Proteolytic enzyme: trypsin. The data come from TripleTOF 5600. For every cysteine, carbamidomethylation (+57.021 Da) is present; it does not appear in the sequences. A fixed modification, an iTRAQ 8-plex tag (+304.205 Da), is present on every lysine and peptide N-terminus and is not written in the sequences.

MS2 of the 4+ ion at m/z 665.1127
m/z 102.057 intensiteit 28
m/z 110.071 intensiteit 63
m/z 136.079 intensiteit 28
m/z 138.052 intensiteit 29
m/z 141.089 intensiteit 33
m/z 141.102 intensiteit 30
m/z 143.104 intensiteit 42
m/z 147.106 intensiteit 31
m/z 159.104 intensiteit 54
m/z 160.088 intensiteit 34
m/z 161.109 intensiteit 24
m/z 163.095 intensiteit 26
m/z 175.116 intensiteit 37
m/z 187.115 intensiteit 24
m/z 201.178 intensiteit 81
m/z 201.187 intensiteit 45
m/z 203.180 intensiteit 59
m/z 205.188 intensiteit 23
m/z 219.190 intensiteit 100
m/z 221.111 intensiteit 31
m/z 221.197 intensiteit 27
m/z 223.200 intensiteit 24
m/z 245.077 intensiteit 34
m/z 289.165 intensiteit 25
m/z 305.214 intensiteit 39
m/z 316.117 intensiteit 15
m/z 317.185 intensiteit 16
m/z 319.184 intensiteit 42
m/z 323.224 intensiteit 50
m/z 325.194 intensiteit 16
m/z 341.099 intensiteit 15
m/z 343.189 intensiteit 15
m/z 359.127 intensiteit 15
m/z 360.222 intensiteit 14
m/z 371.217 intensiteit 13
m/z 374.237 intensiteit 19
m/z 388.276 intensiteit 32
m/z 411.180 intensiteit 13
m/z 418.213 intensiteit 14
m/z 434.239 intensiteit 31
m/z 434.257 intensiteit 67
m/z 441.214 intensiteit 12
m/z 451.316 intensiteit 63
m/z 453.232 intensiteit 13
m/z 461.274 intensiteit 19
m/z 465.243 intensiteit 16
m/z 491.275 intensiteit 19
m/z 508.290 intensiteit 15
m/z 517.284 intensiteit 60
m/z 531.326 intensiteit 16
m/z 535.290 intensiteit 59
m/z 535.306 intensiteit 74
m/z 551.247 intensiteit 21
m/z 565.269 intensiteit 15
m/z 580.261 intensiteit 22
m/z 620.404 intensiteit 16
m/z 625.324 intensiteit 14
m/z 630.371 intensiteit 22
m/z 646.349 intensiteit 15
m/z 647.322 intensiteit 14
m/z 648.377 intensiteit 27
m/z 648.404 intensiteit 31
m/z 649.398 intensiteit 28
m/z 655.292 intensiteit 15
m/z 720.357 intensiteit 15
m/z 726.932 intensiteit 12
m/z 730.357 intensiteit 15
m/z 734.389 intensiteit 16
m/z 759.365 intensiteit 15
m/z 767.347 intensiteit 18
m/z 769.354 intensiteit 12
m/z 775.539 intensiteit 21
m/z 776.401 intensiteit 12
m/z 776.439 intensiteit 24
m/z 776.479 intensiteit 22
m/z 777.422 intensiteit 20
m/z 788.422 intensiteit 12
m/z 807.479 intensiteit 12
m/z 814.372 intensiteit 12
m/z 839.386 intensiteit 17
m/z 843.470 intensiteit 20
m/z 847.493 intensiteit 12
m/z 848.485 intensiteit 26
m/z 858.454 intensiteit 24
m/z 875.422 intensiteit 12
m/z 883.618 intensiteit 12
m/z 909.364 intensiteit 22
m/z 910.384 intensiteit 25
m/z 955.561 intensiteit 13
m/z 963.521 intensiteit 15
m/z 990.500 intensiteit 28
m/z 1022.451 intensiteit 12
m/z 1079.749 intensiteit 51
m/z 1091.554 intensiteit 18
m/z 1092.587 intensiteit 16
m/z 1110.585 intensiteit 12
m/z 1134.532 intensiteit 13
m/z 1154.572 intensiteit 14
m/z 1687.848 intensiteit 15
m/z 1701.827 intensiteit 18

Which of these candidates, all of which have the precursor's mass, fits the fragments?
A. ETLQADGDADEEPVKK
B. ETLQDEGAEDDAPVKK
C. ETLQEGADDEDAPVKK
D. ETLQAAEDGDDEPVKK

ETLQADGDADEEPVKK, candidate A.

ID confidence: 99%
Explained peaks: 451.32: y1 +K, 883.62: y2 +K, 1079.75: y4 +PV, 726.93: y7^2 +DEE, 848.49: y10^2 +GDA, 434.26: b1 +E, 535.31: b2 +T, 648.38: b3 +L, 776.44: b4 +Q, 847.49: b5 +A, 517.28: b2-18, 630.37: b3-18, 620.40: a3, 305.21: cleaved tag